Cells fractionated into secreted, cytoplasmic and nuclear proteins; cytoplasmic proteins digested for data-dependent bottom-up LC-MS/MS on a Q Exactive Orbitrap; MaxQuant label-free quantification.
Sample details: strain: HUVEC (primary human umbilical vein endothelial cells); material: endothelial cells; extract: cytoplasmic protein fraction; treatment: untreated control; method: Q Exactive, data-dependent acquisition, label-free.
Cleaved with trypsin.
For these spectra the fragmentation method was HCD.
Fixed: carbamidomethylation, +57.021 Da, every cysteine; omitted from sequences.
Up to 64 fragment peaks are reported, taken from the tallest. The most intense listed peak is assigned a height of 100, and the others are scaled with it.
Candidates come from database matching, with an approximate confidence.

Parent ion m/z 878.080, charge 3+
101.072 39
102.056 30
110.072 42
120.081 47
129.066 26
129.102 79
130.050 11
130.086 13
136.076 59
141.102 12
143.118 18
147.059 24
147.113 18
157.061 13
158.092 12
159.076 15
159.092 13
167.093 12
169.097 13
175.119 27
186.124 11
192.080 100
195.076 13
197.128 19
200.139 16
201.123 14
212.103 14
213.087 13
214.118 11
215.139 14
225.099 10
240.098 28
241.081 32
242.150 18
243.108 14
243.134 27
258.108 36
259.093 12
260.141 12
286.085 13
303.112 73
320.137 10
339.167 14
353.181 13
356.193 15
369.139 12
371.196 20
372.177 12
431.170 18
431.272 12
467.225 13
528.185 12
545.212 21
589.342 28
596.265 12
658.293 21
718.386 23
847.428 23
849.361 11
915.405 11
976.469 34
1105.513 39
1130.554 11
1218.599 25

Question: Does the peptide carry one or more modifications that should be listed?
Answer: Yes, it has carbamylation on the N-terminus.

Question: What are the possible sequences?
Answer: {"[Carbamyl]-MQQNIQELEEQLEEEESARQK": "99%"}

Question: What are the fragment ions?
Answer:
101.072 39 Q immonium
102.056 30 E immonium
110.072 42 unknown
120.081 47 unknown
129.066 26 unknown
129.102 79 y1-H2O
130.050 11 unknown
130.086 13 y1-NH3
136.076 59 unknown
141.102 12 unknown
143.118 18 unknown
147.059 24 a1
147.113 18 y1
157.061 13 unknown
158.092 12 unknown
159.076 15 unknown
159.092 13 unknown
167.093 12 unknown
169.097 13 unknown
175.119 27 unknown
186.124 11 unknown
192.080 100 unknown
195.076 13 unknown
197.128 19 unknown
200.139 16 unknown
201.123 14 unknown
212.103 14 unknown
213.087 13 unknown
214.118 11 unknown
215.139 14 unknown
225.099 10 unknown
240.098 28 unknown
241.081 32 unknown
242.150 18 unknown
243.108 14 unknown
243.134 27 unknown
258.108 36 unknown
259.093 12 unknown
260.141 12 unknown
286.085 13 b2-NH3
303.112 73 b2
320.137 10 unknown
339.167 14 unknown
353.181 13 unknown
356.193 15 int. QNI
369.139 12 unknown
371.196 20 unknown
372.177 12 int. ELE
431.170 18 b3
431.272 12 y3
467.225 13 unknown
528.185 12 b4-NH3
545.212 21 b4
589.342 28 y5
596.265 12 unknown
658.293 21 b5
718.386 23 y6
847.428 23 y7
849.361 11 unknown
915.405 11 b7
976.469 34 y8
1105.513 39 y9
1130.554 11 unknown
1218.599 25 y10

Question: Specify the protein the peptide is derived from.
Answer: Myosin-9 (MYH9, P35579), residues 941 to 961.